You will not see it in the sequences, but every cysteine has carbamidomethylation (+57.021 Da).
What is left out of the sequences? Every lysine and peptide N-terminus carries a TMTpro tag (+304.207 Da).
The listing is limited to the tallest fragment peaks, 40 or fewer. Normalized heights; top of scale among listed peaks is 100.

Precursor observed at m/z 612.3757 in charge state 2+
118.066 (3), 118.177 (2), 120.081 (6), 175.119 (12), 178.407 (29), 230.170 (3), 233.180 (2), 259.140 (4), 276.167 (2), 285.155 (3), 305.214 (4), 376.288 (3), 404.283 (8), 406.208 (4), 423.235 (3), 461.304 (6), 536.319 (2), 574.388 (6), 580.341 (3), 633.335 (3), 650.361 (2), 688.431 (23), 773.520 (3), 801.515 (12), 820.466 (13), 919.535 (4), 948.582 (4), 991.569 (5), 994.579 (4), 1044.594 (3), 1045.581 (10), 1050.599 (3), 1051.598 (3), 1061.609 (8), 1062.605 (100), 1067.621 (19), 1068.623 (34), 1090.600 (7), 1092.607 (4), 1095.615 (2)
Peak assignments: y1 +R at 175.119 | y2 +T at 276.167 | y3 +F at 423.235 | y4 +I at 536.319 | y5 +N at 650.361 | y7 +GI at 820.466 | b1 +V at 404.283 | b2 +G at 461.304 | b3 +I at 574.388 | b4 +N at 688.431 | b5 +I at 801.515 | b6 +F at 948.582 | y2-NH3 at 259.140 | y3-NH3 at 406.208 | y5-NH3 at 633.335 | a1 at 376.288 | a5 at 773.520 | internal GIN at 285.155 | immonium F at 120.081 | whole tag at 305.214
Assignment: VGINIFTR (confident, 99%)
Modifications: only the fixed ones; Molecular formula: C50[13C]7H95N13[15N]2O14; Calculated mass: 1222.7358 Da; Intensity explained: 33%; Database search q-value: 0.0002; Protein's organism: Gallus gallus; Observed mass: 1222.737 Da; Order not fixed by the main ion series: none

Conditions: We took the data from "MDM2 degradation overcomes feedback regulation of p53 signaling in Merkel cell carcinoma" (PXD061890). Sample organism: Homo sapiens. Protein cleavage by trypsin. The fragmentation method was HCD, and the measurements were made on Orbitrap Fusion Lumos.